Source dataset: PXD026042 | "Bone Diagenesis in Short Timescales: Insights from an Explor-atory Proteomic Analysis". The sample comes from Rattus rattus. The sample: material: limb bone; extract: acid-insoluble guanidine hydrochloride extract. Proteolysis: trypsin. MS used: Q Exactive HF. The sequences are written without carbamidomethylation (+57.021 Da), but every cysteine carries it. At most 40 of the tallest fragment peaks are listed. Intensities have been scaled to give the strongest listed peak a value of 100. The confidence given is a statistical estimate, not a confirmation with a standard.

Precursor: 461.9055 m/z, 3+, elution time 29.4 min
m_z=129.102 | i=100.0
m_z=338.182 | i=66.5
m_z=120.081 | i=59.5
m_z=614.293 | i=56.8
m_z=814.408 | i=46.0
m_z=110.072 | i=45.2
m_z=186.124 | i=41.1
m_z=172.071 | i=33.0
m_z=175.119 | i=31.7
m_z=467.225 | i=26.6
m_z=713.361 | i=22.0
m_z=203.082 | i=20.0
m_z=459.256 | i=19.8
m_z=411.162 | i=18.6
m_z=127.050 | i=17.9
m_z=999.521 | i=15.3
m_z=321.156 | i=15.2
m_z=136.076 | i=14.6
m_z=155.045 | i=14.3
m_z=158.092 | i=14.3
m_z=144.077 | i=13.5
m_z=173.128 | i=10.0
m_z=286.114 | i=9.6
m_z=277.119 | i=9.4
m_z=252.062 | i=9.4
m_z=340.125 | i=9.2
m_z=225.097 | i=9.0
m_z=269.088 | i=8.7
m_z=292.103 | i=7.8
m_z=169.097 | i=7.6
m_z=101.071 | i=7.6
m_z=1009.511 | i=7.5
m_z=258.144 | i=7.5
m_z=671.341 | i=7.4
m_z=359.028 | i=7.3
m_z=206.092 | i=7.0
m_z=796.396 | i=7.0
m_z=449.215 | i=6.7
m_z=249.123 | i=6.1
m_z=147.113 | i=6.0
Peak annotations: y1 +R = 175.119, y2 +Y = 338.182, y3 +E = 467.225, y4 +F = 614.293, y5 +V = 713.361, y6 +T = 814.408, y8 +GK = 999.521, b2 +NG = 172.071, b3 +N = 286.114, b7 = 671.341, y1-17 = 158.092, y2-17 = 321.156, y3-18 = 449.215, y6-18 = 796.396, b2-17 = 155.045, b3-17 = 269.088, a2 = 144.077, int(GK) = 186.124, int(FE-28) = 249.123, int(FE) = 277.119, imm(F) = 120.081, imm(Y) = 136.076
Best match: NGNVGKTVFEYR (prob. 99%)
Modified residues: none; Elemental formula: C61H94N18O19; Monoisotopic mass: 1382.6943 Da; Precursor error: +0.3 ppm; Explained intensity: 62%